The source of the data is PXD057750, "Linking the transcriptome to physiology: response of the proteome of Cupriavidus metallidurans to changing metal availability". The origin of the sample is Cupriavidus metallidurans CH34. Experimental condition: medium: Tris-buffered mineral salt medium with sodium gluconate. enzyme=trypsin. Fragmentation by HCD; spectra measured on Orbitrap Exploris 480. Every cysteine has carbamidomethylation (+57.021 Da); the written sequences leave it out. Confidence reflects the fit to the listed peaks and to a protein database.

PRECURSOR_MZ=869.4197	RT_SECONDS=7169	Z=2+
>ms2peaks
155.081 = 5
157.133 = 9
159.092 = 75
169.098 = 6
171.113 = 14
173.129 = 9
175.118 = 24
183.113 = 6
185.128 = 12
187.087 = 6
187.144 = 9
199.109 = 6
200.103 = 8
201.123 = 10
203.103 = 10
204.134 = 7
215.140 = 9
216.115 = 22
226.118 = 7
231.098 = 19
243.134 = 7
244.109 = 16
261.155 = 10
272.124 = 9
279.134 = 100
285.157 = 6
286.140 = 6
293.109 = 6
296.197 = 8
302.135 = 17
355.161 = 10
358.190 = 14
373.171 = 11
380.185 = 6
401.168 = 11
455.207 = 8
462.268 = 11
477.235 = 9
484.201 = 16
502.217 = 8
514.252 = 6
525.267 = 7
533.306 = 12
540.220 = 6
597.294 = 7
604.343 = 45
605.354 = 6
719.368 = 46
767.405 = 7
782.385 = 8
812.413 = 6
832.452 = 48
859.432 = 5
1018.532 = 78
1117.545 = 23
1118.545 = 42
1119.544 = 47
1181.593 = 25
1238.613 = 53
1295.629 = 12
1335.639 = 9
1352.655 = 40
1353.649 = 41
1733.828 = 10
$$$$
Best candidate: AAGWNGYWIDAASSLR, probability 99%
Theoretical neutral mass: 1736.8271 Da
Precursor mass error: -1.3 ppm
Cleavages seen: 11 of 15
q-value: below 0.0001
Protein's organism: Cupriavidus metallidurans
Measured neutral mass: 1736.825 Da
Order not fixed by the main ion series: A1-G3, S13-L15
Assignments:
* 1018.532 = y9
* 159.092 = immonium W
* 1238.613 = y11
* 832.452 = y8
* 719.368 = y7
* 604.343 = y6
* 1353.649 = y12 isotope
* 1352.655 = y12
* 1181.593 = y10
* 175.118 = y1
* 216.115 = int(GW-28)
* 244.109 = int(GW)
* 533.306 = y5
* 462.268 = y4
* 201.123 = int(SL)
* 173.129 = int(SL-28)
* 1335.639 = y12-17
* 200.103 = b3
* 540.220 = b6-17
* 183.113 = int(SL-18)